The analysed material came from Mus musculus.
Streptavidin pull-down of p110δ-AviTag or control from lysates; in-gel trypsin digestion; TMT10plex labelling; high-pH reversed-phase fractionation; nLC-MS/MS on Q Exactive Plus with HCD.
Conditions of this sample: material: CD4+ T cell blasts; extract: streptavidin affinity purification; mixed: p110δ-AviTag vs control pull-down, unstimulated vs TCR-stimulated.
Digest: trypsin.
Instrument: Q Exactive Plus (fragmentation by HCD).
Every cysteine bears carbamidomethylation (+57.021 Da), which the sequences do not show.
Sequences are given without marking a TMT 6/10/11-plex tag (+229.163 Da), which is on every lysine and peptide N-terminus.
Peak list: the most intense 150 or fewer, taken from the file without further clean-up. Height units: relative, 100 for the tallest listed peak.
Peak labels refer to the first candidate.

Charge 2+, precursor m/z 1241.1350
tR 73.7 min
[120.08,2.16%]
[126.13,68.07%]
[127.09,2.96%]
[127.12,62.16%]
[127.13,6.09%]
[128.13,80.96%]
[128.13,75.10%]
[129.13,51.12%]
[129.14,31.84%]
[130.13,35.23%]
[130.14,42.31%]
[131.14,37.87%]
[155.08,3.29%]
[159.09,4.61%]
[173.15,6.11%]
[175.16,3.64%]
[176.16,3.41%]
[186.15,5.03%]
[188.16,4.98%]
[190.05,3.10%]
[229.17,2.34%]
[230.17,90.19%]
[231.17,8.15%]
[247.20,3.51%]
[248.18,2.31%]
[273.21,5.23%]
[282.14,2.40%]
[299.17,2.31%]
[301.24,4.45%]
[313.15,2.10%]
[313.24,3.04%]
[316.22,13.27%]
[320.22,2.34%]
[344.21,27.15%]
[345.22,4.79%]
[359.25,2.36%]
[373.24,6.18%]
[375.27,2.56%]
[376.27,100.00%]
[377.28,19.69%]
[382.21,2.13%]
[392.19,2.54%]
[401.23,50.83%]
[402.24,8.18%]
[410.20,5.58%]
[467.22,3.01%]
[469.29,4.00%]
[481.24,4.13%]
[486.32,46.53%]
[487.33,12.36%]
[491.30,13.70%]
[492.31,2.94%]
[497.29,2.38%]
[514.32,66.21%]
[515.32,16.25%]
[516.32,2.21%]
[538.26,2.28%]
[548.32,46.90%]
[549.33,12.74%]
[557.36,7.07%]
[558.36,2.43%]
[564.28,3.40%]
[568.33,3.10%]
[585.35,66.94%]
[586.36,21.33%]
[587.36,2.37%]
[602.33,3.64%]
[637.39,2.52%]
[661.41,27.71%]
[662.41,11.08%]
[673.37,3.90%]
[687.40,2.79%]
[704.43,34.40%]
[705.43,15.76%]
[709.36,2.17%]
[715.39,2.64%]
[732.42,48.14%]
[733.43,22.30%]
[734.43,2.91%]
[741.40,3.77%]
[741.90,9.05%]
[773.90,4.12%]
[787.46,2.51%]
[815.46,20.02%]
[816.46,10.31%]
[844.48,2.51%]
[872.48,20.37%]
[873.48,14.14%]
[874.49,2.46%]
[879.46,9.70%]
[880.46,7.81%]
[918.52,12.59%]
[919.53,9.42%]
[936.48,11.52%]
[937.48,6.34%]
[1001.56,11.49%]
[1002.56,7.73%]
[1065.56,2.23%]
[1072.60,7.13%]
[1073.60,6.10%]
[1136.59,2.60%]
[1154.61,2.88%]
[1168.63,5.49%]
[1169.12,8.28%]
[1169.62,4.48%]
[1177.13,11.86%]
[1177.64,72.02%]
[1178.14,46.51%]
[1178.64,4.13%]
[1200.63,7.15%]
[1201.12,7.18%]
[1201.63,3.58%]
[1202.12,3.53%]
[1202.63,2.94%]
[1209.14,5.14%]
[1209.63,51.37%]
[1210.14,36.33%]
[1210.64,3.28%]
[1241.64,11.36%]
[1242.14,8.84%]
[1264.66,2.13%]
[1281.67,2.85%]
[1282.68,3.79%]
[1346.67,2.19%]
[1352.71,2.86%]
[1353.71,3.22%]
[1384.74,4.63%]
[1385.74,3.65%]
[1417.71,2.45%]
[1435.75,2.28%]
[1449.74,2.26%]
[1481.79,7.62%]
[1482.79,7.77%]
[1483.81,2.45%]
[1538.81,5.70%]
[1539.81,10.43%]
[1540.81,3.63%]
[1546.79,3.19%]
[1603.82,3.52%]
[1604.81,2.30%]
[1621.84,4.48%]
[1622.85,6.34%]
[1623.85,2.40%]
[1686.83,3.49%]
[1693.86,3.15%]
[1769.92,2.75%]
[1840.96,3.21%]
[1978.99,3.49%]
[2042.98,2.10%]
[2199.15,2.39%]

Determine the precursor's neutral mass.
M = (m/z − 1.00728) × 2 = 2480.255 Da.

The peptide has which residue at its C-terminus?
K, that is, lysine.

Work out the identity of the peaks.
376.27 [y1 +K], 491.30 [y2 +D], 548.32 [y3 +G], 661.41 [y4 +L], 918.52 [y6 +WA], 1065.56 [y7 +M[Oxidation]], 1136.59 [y8 +A], 1264.66 [y9 +Q], 344.21 [b1 +N], 401.23 [b2 +G], 514.32 [b3 +I], 585.35 [b4 +A], 732.42 [b5 +F], 879.46 [b6 +M[Oxidation]], 936.48 [b7 +G], 359.25 [y1-NH3], 1001.56 [y7-CH4SO], 1072.60 [y8-CH4SO], 1384.74 [y11-CH4SO], 1481.79 [y12-CH4SO], 1538.81 [y13-CH4SO], 497.29 [b3-NH3], 568.33 [b4-NH3], 715.39 [b5-NH3], 815.46 [b6-CH4SO], 872.48 [b7-CH4SO], 1281.67 [b11-CH4SO], 1352.71 [b12-CH4SO], 316.22 [a1], 373.24 [a2], 486.32 [a3], 557.36 [a4], 704.43 [a5], 1209.14 [precursor-CH4SO++], 127.09 [int GP-CO], 155.08 [int GP], 282.14 [int PPS], 313.15 [int PSQ], 410.20 [int PPSQ], 481.24 [int PPSQA], 120.08 [imm(F)], 159.09 [imm(W)], 230.17 [intact tag], 126.13 [reporter ion], 127.12 [reporter ion], 127.13 [reporter ion], 128.13 [reporter ion], 128.13 [reporter ion], 129.13 [reporter ion], 129.14 [reporter ion], 130.13 [reporter ion], 130.14 [reporter ion], 131.14 [reporter ion], 231.17 [intact tag isotope], 345.22 [b1 isotope], 377.28 [y1 isotope], 402.24 [b2 isotope], 487.33 [a3 isotope], 492.31 [y2 isotope], 515.32 [b3 isotope], 516.32 [b3 2nd isotope], 549.33 [y3 isotope], 558.36 [a4 isotope], 586.36 [b4 isotope], 587.36 [b4 2nd isotope], 662.41 [y4 isotope], 705.43 [a5 isotope], 733.43 [b5 isotope], 734.43 [b5 2nd isotope], 816.46 [b6-CH4SO isotope], 873.48 [b7-CH4SO isotope], 874.49 [b7-CH4SO 2nd isotope], 880.46 [b6 isotope], 919.53 [y6 isotope], 937.48 [b7 isotope], 1002.56 [y7-CH4SO isotope], 1073.60 [y8-CH4SO isotope], 1282.68 [b11-CH4SO isotope], 1353.71 [b12-CH4SO isotope], 1385.74 [y11-CH4SO isotope], 1482.79 [y12-CH4SO isotope], 1483.81 [y12-CH4SO 2nd isotope], 1539.81 [y13-CH4SO isotope], 1540.81 [y13-CH4SO 2nd isotope]

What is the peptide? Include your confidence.
NGIAFM[Oxidation]GPPSQAM[Oxidation]WALGDK
Chance of being right: 0.99
Next best: nothing close

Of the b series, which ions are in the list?
b1, b2, b3, b4, b5, b6 and b7.